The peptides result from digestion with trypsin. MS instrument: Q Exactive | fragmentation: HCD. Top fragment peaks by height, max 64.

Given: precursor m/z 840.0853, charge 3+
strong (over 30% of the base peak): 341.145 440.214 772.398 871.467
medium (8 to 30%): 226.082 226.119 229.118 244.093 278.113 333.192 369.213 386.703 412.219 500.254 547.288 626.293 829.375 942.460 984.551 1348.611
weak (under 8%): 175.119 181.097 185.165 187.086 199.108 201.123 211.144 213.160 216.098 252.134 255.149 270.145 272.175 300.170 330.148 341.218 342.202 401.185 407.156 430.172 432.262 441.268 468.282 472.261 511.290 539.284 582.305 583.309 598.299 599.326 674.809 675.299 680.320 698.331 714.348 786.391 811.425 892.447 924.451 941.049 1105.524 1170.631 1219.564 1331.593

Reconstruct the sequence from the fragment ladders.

The precursor has m/z 840.0853 and charge 3+, which gives a neutral mass of 2517.234 Da.

y series, C-terminal residue first, counted from water plus a proton (19.018):
y2 333.192: +314.174 = perhaps K + W (order unknown)
y3 432.262: +99.070 = V
y4 547.288: +115.026 = D
y6 772.398: +225.110 = perhaps P + Q (order unknown)
y7 871.467: +99.069 = V
y8 984.551: +113.084 = L/I
y9 1170.631: +186.080 = W
Intact peptide (MH+) less the final y ion: 1347.61 = an open gap

b series, reading in from the N-terminus, initial value a proton (1.007):
b? 330.148: +329.141 = an open gap
b? 401.185: +71.037 = A
b? 500.254: +99.069 = V
b? 599.326: +99.072 = V
b? 714.348: +115.022 = D
b? 829.375: +115.027 = D
b? 942.460: +113.085 = L/I
b? 1105.524: +163.064 = Y
b? 1219.564: +114.040 = N
b? 1348.611: +129.047 = E

Together the steps give [gap 329.141]AVVDDLYNEWLV[gap 225.110]DV[gap 314.174], with each open stretch written as its mass. Read L as L or I.

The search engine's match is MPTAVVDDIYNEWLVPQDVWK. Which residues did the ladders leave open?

329.141 Da is MPT, whose residues add up to 329.141.
225.110 Da is PQ, whose residues add up to 225.111.
314.174 Da is WK, whose residues add up to 314.174.
Its calculated mass is 2517.225 Da, and the precursor gives 2517.234.

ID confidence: 99%
Annotated peaks: 772.40 is y_6, 341.15 is internal-PQD, 440.21 is internal-VPQD, 871.47 is y_7, 942.46 is b_9, 244.09 is internal-NE, 984.55 is y_8, 333.19 is y_2, 829.38 is b_8, 226.12 is internal-PQ, 1348.61 is b_12, 278.11 is internal-YN, 369.21 is internal-PTAV, 386.70 is y_6++, 500.25 is b_5, 226.08 is internal-NE-H2O, 547.29 is y_4, 229.12 is internal-DI, 626.29 is internal-PQDVW, 201.12 is internal-DI-CO, 1105.52 is b_10, 468.28 is internal-PTAVV, 272.18 is internal-WL-CO, 401.19 is b_4, 270.15 is internal-PTA, 432.26 is y_3, 1170.63 is y_9, 407.16 is internal-YNE, 599.33 is b_6, 583.31 is internal-PTAVVD, 252.13 is internal-PTA-H2O, 300.17 is internal-WL, 185.17 is internal-LV-CO, 472.26 is a_5, 181.10 is internal-PT-H2O, 330.15 is b_3, 924.45 is b_9-H2O, 213.16 is internal-LV, 199.11 is internal-PT, 216.10 is internal-NE-CO, 714.35 is b_7, 1219.56 is b_11, 430.17 is internal-NEW, 1331.59 is b_12-NH3